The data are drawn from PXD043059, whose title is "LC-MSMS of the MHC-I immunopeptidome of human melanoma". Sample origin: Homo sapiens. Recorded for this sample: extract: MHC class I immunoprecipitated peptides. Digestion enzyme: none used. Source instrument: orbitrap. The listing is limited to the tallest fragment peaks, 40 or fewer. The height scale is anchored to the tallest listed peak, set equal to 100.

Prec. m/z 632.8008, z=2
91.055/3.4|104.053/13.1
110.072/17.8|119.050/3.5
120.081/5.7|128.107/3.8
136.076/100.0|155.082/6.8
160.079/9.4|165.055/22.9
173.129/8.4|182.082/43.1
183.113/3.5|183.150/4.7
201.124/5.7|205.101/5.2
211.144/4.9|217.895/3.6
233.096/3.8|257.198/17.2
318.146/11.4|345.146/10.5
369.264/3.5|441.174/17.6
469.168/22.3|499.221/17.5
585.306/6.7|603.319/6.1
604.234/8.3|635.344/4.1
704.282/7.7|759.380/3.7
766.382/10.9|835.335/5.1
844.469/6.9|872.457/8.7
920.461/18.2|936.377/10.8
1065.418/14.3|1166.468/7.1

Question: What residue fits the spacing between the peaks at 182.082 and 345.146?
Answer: Taking the difference yields 163.064, in agreement with tyrosine (Y), residue mass 163.063.

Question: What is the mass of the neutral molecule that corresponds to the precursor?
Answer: The neutral mass is 1263.587 Da, from (m/z − 1.00728) × 2.

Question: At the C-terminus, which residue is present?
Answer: Tyrosine, i.e. Y.

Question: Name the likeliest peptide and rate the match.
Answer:
1) MTEKLYPGYY	99%

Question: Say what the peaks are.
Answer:
104.053 → imm(M)
136.076 → imm(Y)
155.082 → int PG
182.082 → y1+
205.101 → a2+
233.096 → b2+
318.146 → int YPG
345.146 → y2+
499.221 → y4+
585.306 → b5-H2O+
603.319 → b5+
766.382 → b6+
920.461 → b8+

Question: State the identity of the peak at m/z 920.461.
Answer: At m/z 920.461 the ion is b8+, which denotes the first 8 residues (MTEKLYPG), charge 1+.